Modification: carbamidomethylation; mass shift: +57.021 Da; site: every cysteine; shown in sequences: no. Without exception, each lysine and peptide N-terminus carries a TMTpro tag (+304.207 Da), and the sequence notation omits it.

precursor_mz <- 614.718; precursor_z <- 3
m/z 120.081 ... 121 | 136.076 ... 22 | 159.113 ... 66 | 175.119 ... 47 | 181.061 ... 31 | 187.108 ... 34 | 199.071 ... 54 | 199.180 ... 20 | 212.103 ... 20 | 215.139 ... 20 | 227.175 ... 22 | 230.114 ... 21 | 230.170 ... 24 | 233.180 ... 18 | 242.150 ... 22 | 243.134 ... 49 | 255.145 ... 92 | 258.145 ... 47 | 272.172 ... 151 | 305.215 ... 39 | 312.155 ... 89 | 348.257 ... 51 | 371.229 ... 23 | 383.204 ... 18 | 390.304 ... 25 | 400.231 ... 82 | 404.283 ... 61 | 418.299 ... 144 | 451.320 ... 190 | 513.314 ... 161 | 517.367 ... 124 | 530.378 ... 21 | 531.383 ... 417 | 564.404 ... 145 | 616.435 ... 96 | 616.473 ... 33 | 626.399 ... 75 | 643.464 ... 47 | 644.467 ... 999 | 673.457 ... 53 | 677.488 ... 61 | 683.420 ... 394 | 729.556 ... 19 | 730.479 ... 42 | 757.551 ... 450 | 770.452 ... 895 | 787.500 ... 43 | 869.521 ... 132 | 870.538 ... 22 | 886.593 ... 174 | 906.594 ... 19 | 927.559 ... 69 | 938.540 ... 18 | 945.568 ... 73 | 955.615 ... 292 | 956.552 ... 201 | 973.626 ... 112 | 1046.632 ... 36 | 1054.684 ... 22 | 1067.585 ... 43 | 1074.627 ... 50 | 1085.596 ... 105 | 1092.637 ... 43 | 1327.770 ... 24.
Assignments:
175.119 → y(1) +R
272.172 → y(2) +P
400.231 → y(3) +Q
513.314 → y(4) +L
626.399 → y(5) +L
683.420 → y(6) +G
770.452 → y(7) +S
869.521 → y(8) +V
956.552 → y(9) +S
1085.596 → y(10) +E
418.299 → b(1) +L
531.383 → b(2) +L
644.467 → b(3) +L
757.551 → b(4) +L
886.593 → b(5) +E
973.626 → b(6) +S
255.145 → y(2)-NH3
383.204 → y(3)-NH3
938.540 → y(9)-H2O
1067.585 → y(10)-H2O
955.615 → b(6)-H2O
1054.684 → b(7)-H2O
390.304 → a(1)
616.473 → a(3)
729.556 → a(4)
159.113 → int(SV-CO)
187.108 → int(SV)
199.180 → int(LL-CO)
215.139 → int(LE-CO)
227.175 → int(LL)
242.150 → int(LQ)
243.134 → int(LE)
258.145 → int(SGL)
371.229 → int(SGLL)
305.215 → cleaved tag
Likeliest peptide: LLLLESVSGLLQPR
Posterior probability: 0.99
Other contenders: none
PTMs: only the fixed ones
Chemical formula: C78[13C]7H149N19[15N]2O23
Calculated mass: 1841.1311 Da
From protein: Proline-, glutamic acid- and leucine-rich protein 1 (Pelp1, Q56B11)
Species: Rattus norvegicus
Precursor neutral mass: 1841.132 Da
Stretches of unproven order: none

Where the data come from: Sample species: Rattus norvegicus. The sample: material: hippocampus; time: aged (70 weeks old at start); tmt mix: ethanol gavage and water gavage rats; fraction: 9. enzyme=trypsin. The measurements were made on Q Exactive HF.